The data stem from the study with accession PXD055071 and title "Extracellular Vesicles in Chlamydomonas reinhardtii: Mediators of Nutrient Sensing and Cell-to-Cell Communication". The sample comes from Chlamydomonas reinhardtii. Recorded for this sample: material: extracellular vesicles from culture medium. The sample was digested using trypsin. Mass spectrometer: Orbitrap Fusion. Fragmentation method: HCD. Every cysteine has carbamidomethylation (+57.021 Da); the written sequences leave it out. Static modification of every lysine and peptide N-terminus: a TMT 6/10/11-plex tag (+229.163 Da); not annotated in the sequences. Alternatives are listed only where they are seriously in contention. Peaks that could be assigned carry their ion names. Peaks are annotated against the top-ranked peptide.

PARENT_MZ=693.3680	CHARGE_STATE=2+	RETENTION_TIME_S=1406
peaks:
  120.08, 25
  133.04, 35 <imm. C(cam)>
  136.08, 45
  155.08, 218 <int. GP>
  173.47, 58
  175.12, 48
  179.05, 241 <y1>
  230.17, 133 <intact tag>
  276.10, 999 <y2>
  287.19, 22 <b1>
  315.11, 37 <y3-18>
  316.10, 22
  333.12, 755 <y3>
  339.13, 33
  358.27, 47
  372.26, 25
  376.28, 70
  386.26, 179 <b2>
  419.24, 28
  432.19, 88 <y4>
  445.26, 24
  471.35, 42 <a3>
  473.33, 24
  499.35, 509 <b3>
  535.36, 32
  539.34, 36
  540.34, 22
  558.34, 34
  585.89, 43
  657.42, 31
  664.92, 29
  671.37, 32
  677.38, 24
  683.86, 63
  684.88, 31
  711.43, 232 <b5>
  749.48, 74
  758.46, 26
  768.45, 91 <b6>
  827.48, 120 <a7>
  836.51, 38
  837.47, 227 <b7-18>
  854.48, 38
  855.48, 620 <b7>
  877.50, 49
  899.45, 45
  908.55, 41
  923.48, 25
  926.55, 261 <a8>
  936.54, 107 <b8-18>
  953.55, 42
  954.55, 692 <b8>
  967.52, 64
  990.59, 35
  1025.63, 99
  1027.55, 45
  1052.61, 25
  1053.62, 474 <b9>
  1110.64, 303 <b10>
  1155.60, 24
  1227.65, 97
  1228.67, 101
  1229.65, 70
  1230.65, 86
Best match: GVLPDGSVVGPC [99%]
Modifications: only the fixed ones | Error: -0.6 ppm | Intensity explained: 78% | Species: Chlamydomonas reinhardtii | Precursor neutral mass: 1384.721 Da | Order not shown by the fragments: P4-D5